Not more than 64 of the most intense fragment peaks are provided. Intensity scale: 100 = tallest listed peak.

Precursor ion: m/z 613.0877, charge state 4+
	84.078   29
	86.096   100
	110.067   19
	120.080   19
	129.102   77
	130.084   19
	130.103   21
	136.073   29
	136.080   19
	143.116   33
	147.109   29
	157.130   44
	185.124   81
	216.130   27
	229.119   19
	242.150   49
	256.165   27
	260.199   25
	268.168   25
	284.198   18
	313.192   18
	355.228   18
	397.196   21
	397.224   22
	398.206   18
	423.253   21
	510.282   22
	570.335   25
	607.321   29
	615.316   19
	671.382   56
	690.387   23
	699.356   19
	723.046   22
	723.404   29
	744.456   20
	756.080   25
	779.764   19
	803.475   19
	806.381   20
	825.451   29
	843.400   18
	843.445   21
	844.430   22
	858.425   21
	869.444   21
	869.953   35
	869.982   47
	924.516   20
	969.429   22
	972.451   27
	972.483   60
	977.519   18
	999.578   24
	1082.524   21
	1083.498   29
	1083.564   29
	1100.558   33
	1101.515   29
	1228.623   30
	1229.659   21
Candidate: IAVAAASKPAVEIKQEGDTFYIK
Conf.: 90%
Precursor error: -1.9 ppm
Protein match: Cellular retinoic acid-binding protein 2 (CRABP2, P29373)
Measured neutral mass: 2448.322 Da
Order taken from the database: I1-V3, A5-K8, P9-I13, K14-Q15, E16-D18, I22-K23
Fragment matches:
86.096 → immonium L/I
129.102 → y1-H2O
972.483 → y8
671.382 → y5
242.150 → int. AVA
157.130 → a2
869.953 → y15++ isotope
1228.623 → y10
1083.498 → y9-NH3
1083.564 → y20++
136.073 → immonium Y
570.335 → y4
260.199 → y2
268.168 → int. PAV
423.253 → y3
869.444 → y15++
1082.524 → y9-H2O
924.516 → y16-H2O++
120.080 → immonium F
130.084 → y1-NH3
284.198 → b3
355.228 → b4

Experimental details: The sample material stems from Homo sapiens. Sample conditions: strain: 414C2 induced pluripotent stem cell line; material: cells. Proteolysis: trypsin. The mass spectrometer used for acquisition was TripleTOF 5600.